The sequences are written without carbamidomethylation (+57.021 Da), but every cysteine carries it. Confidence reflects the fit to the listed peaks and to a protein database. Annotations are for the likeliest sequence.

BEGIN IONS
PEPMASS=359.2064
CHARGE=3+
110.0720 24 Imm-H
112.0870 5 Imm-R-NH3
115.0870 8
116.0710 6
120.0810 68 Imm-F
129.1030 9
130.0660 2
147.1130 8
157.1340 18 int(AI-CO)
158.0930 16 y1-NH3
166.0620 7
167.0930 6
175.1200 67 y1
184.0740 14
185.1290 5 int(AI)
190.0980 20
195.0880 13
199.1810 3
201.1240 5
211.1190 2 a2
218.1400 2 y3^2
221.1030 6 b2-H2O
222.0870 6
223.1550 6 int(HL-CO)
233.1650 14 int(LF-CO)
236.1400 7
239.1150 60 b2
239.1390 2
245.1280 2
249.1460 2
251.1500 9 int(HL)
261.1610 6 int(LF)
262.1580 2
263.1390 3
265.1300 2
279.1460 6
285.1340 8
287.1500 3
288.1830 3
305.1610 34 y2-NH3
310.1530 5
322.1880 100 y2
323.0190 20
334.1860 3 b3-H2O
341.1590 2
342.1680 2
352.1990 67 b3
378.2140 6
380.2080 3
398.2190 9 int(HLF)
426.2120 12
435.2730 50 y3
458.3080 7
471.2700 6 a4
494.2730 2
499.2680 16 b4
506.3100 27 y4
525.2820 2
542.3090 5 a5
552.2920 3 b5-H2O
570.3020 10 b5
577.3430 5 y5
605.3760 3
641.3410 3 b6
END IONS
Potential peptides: {"THLFAAIFR": "99%"}
PTMs: none | Formula: C52H78N14O11 | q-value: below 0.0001 | Protein: EKC/KEOPS complex subunit cgi121 (cgi121, Q7SHG9) | Protein's organism: Neurospora crassa | Observed mass: 1074.597 Da | Residues the ladder does not order: T1-H2

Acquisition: Organism of origin: Neurospora crassa. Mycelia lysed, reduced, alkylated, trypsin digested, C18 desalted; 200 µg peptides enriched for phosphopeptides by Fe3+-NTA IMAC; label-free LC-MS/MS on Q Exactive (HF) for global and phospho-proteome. Sample details: strain: FGSC 2489; genotype: wild type; medium: Vogel's salts, pre-grown on 2% sucrose; treatment: D-xylose; dose: 2 mM; time: 2 minute. Protease for the digest: trypsin.